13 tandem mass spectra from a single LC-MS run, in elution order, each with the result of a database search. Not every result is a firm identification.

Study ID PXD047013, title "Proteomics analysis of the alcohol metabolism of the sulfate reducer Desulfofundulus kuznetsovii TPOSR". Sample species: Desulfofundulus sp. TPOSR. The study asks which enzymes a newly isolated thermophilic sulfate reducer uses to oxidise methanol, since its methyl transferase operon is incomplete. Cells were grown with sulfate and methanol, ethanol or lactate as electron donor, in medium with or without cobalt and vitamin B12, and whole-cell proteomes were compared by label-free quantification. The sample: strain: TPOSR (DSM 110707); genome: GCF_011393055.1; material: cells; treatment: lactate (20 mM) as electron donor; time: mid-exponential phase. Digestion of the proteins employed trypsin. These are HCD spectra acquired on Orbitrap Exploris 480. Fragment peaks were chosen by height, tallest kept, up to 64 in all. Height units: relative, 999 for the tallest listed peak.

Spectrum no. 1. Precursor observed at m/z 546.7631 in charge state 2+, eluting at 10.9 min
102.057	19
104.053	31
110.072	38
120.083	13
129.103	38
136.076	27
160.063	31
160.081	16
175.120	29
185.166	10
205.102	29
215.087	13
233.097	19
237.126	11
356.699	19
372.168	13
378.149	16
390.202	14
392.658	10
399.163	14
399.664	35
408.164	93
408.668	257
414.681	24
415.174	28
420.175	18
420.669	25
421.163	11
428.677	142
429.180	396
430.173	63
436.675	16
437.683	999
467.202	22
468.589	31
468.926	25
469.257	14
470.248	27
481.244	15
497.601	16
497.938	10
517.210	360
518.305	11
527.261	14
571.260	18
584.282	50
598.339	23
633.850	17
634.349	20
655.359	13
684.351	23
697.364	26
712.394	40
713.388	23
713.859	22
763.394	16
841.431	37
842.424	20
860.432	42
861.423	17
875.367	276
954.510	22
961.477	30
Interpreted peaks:
y6+	584.282
y8+	860.432
immonium H	110.072
immonium M	104.053
y9+	961.477
a2+	205.102
immonium Y	136.076
y7+	697.364
y8-H2O+	842.424
immonium E	102.057
b2+	233.097
b3-H2O+	378.149
y9++	481.244
y5+	527.261
y4+	390.202
b2-H2O+	215.087
Proposed sequence: MTYIGHGGKE
Conf.: 0.90
Close rivals: none close
Intensity explained: 11%
Neutral mass: 1091.512 Da
Cleavage: one end was not made by the enzyme

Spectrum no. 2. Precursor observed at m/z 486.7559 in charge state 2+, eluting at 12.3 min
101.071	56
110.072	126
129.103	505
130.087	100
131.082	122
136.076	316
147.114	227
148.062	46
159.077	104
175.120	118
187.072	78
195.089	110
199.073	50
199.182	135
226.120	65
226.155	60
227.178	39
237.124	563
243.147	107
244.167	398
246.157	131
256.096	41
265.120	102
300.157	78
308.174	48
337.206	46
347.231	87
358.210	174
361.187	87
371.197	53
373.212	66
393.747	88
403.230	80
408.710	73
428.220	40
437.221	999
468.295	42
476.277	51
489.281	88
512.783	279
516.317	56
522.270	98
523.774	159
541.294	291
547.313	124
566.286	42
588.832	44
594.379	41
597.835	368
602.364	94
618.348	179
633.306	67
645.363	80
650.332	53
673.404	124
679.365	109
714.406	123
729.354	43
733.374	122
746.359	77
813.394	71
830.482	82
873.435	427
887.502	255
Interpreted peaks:
y9++	437.221
a2+	129.103
y9+	873.435
y1+	147.114
y6+	618.348
y5+	547.313
y7+	733.374
y1-NH3+	130.087
y3+	347.231
y8++	408.710
y4+	476.277
GT[Dehydrated]D internal	256.096
y9-H2O++	428.220
Proposed sequence: VGT[Dehydrated]DAAESIK
Conf.: 0.85
Close rivals: none close
Intensity explained: 33%
Neutral mass: 971.497 Da

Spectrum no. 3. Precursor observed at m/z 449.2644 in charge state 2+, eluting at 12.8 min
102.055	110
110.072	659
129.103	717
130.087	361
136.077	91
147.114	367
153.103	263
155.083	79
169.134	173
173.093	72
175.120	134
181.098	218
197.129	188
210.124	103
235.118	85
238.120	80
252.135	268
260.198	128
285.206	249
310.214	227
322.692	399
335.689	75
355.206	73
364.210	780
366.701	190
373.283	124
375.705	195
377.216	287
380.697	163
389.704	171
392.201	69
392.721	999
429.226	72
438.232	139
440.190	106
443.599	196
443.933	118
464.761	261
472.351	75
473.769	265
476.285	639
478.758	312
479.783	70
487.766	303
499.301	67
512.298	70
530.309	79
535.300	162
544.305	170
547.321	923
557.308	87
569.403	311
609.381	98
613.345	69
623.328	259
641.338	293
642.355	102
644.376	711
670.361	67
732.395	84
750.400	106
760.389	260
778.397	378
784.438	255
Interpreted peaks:
y8++	392.721
y5+	547.321
y7++	364.210
y6+	644.376
y4+	476.285
y6++	322.692
y3+	377.216
T[Dehydrated]PA internal	252.135
b2-H2O+	153.103
y8+	784.438
y1+	175.120
GT[Dehydrated]P internal	238.120
y7-H2O++	355.206
Proposed sequence: IGT[Dehydrated]PAVTTR
Conf.: 0.80
Close rivals: none close
Neutral mass: 896.514 Da

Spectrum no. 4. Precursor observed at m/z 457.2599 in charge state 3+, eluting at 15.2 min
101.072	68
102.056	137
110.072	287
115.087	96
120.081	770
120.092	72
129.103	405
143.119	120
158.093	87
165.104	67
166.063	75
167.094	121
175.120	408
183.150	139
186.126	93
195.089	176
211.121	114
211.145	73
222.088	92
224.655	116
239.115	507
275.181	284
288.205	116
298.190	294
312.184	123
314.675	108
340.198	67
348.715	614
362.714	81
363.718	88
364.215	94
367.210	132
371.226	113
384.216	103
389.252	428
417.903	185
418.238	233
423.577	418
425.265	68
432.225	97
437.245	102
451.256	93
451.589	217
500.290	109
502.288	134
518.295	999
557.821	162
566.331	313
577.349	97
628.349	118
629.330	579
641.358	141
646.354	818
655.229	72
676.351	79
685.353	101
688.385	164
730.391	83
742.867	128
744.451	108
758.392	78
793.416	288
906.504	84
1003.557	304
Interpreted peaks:
y4+	518.295
y5+	646.354
immonium F	120.081
y5-NH3+	629.330
b2+	239.115
y10+++	423.577
y1+	175.120
y9++	566.331
y8+	1003.557
y6+	793.416
immonium H	110.072
precursor-NH3+++	451.589
y9-NH3++	557.821
PL-CO internal	183.150
y8++	502.288
b3+	367.210
y5-H2O+	628.349
a2+	211.121
y4-H2O+	500.290
y5-H2O++	314.675
b5+	577.349
precursor-H2O+++	451.256
y1-NH3+	158.093
y7+	906.504
b6++	362.714
PL internal	211.145
immonium Q	101.072
Proposed sequence: THKPLFQE[Methyl]TVR
Conf.: 0.45
Close rivals: none close
Neutral mass: 1368.758 Da

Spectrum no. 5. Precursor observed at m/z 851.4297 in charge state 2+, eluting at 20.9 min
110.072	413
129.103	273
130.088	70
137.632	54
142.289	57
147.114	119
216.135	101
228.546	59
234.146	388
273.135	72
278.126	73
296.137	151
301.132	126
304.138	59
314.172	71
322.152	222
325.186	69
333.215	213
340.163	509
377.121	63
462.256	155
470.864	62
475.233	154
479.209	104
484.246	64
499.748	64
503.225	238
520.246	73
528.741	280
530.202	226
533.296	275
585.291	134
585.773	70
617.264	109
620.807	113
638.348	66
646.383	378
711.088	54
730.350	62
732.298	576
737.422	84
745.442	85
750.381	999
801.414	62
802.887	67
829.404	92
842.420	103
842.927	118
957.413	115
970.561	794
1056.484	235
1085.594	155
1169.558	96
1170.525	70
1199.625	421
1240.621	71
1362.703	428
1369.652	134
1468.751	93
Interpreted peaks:
y13++	750.381
y9+	970.561
b6+	732.298
b3+	340.163
y12+	1362.703
y11+	1199.625
immonium H	110.072
y2+	234.146
y6+	646.383
b9++	528.741
y5+	533.296
y1-H2O+	129.103
b4+	503.225
b9+	1056.484
HYND internal	530.202
b3-H2O+	322.152
y3+	333.215
y4+	462.256
y10+	1085.594
a4+	475.233
b12+	1369.652
b10++	585.291
HY internal	301.132
y1+	147.114
precursor-NH3++	842.927
b8+	957.413
b11++	620.807
b5+	617.264
b8++	479.209
precursor-H2O++	842.420
y2-H2O+	216.135
b10+	1169.558
y7+	745.442
HY-CO internal	273.135
LAE internal	314.172
y1-NH3+	130.088
PQV internal	325.186
Proposed sequence: TTHYNDPQVLAEVSK
Conf.: 0.99
Close rivals: none close
Intensity explained: 85%
Neutral mass: 1700.845 Da
Cleavage: one end was not made by the enzyme

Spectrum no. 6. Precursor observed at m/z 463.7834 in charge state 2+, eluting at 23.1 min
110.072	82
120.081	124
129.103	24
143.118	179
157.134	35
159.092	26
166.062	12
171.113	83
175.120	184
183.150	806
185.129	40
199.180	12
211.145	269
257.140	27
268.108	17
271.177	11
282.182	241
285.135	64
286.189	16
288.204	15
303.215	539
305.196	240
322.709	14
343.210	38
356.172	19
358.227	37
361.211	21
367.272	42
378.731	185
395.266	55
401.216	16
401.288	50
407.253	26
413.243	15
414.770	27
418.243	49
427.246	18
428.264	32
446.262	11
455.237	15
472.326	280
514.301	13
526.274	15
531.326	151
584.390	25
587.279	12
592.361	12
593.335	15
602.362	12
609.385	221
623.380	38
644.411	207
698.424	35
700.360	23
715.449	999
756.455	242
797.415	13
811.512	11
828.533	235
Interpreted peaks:
y4+	472.326
y6+	756.455
y5++	305.196
y5+	609.385
y6++	378.731
y1+	175.120
a2+	143.118
immonium F	120.081
b2+	171.113
immonium H	110.072
y3+	401.288
y7++	428.264
FHA internal	356.172
a4+	427.246
b5+	526.274
y2+	288.204
b4+	455.237
y5-NH3+	592.361
y2-NH3+	271.177
Proposed sequence: AVFHAILR
Conf.: 0.99
Close rivals: none close
Intensity explained: 32%
Neutral mass: 925.552 Da
Cleavage: one end was not made by the enzyme

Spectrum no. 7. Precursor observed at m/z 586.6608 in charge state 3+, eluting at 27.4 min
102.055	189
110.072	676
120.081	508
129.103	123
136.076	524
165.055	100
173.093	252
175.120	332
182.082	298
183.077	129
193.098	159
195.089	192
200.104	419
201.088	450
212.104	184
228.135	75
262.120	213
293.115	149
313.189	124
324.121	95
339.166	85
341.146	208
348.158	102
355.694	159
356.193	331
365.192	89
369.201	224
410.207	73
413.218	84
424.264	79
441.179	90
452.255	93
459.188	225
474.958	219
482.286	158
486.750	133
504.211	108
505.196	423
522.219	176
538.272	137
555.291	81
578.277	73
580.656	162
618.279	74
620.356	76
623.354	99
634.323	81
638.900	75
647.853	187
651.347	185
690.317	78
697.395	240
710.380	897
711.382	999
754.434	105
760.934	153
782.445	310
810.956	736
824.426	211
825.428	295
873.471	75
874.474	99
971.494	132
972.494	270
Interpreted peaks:
y6+ 13C	711.382
y6+	710.380
immonium H	110.072
immonium F	120.081
y1+	175.120
y6++ 13C	356.193
y7+ 13C	825.428
y8+ 13C	972.494
y3+	369.201
y7+	824.426
immonium E	102.055
y6++	355.694
y4+	482.286
y8+	971.494
Proposed sequence: KVRALSEFNPMLGHR picked at isotope +3
Conf.: 0.90
Close rivals: none close
Intensity explained: 38%
Neutral mass: 1756.961 Da (M+3 peak)

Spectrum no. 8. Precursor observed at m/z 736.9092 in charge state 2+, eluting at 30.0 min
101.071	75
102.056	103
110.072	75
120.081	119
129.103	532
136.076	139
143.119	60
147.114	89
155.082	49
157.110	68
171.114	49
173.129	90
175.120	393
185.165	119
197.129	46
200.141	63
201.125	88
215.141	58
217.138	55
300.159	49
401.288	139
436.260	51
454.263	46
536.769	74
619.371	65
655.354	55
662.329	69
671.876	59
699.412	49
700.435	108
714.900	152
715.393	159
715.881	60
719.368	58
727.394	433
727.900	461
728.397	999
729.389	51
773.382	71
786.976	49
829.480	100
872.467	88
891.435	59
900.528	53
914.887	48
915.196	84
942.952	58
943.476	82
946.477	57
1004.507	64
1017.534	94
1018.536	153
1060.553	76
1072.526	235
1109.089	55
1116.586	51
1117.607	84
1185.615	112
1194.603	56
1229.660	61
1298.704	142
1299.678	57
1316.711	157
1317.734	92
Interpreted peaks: nothing assigned
Proposed sequence: not identified
Neutral mass: 1471.804 Da

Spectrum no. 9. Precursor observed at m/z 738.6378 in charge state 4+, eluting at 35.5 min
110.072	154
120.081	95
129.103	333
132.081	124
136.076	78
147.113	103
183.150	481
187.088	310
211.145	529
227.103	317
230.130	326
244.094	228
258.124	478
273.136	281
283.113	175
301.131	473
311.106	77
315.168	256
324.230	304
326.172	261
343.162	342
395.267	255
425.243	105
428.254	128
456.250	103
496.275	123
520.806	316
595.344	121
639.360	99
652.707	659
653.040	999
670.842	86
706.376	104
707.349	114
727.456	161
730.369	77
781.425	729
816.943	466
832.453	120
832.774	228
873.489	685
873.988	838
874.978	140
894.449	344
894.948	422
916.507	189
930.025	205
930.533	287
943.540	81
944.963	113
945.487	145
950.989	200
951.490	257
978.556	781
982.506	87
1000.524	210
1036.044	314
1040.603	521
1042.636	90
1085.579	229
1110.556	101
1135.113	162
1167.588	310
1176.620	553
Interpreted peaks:
y15++ 13C	894.948
y15++	894.449
b4+	343.162
y18++	1036.044
y16++ 13C	951.490
a4+	315.168
y19++	1085.579
b3+	244.094
y17++	1000.524
y16++	950.989
y20++	1135.113
a5+	428.254
y22+++	832.453
y25++++	706.376
b5+	456.250
immonium F	120.081
Proposed sequence: AGDVIPEVVAVIPEERTGDEKPFVMPR picked at isotope +1
Conf.: 0.90
Close rivals: none close
Intensity explained: 20%
Neutral mass: 2950.522 Da (M+1 peak)

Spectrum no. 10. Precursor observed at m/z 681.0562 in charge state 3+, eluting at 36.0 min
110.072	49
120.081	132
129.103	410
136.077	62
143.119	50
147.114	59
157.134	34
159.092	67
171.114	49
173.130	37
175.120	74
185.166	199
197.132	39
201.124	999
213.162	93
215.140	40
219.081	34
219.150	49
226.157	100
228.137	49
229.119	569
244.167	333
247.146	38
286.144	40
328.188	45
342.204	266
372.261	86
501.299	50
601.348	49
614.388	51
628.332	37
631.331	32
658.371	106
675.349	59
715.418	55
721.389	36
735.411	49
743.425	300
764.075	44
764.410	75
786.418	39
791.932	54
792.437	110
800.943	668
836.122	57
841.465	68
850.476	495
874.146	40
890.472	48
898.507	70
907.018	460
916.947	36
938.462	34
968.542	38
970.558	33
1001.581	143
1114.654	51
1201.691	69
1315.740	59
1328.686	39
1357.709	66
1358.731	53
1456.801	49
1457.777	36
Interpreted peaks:
a2+	201.124
y14++	800.943
b2+	229.119
y15++	850.476
y16++	907.018
y1-H2O+	129.103
y2+	244.167
y13++	743.425
b3+	342.204
LV-CO internal	185.166
y8+	1001.581
y14-NH3++	792.437
y11++	658.371
y2-H2O+	226.157
LV internal	213.162
y3+	372.261
y16-NH3++	898.507
y10+	1201.691
y15-H2O++	841.465
immonium W	159.092
y1+	147.114
y11+	1315.740
y14-H2O++	791.932
y5+	614.388
y9+	1114.654
GL-CO internal	143.119
y4+	501.299
GL internal	171.114
LN internal	228.137
y10++	601.348
LVD internal	328.188
Proposed sequence: DILVDGLNSLGW[Oxidation]KLEKPK
Conf.: 0.70
Close rivals: none close
Neutral mass: 2040.147 Da

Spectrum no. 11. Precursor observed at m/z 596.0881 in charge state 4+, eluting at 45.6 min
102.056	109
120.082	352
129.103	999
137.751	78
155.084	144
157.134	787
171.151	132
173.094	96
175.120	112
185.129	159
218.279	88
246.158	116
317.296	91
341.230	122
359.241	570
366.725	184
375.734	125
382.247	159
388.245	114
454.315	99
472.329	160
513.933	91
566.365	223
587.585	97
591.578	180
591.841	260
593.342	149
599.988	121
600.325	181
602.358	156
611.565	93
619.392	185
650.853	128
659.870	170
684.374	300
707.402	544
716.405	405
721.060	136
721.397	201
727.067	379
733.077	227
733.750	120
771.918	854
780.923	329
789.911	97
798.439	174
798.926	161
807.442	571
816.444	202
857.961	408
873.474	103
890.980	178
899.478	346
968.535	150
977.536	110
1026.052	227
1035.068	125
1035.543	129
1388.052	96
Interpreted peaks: nothing assigned
Proposed sequence: unidentified
Neutral mass: 2380.323 Da

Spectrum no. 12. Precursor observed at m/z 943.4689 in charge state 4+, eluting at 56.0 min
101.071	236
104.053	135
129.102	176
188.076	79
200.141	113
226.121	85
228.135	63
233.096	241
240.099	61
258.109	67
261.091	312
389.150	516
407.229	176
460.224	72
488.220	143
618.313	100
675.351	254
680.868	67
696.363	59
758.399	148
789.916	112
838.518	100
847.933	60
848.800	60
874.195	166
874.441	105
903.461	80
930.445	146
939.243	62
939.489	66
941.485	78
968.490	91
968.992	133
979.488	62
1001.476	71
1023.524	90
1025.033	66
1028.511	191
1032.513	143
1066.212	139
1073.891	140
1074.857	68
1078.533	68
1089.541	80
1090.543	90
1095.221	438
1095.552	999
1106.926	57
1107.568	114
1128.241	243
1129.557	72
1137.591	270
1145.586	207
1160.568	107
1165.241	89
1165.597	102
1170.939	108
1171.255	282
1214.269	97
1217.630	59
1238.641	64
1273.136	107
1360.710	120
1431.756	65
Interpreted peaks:
b3+	389.150
b2+	261.091
y6+	675.351
a2+	233.096
immonium Q	101.071
y10+	1145.586
y3+	407.229
y1-H2O+	129.102
y20+++	758.399
b4+	488.220
y9+	1032.513
immonium M	104.053
y8+	903.461
a4+	460.224
Proposed sequence: MEQVSIM[Oxidation]DYDRIPQ[Deamidated]IIAEFAEKLEEVGPNPYK picked at isotope +1
Conf.: 0.50
Close rivals: MEQVSIM[Oxidation]DYDRIPQIIAEFAEKLEEVGPNPYK picked at isotope +2 - 0.35
Neutral mass: 3769.846 Da (M+1 peak)

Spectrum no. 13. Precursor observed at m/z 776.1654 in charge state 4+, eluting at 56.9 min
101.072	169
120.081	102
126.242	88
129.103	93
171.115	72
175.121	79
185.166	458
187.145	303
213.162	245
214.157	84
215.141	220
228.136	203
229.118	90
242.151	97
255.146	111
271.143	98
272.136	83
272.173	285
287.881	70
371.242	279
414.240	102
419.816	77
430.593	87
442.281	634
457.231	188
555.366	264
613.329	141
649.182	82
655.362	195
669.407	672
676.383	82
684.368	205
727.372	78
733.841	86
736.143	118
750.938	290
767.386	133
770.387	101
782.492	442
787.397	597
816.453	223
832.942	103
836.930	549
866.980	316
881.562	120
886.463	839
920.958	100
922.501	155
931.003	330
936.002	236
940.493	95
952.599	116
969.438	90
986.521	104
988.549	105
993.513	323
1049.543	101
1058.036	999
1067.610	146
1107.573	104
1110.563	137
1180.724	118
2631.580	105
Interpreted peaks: nothing assigned
Proposed sequence: no reliable match
Neutral mass: 3100.632 Da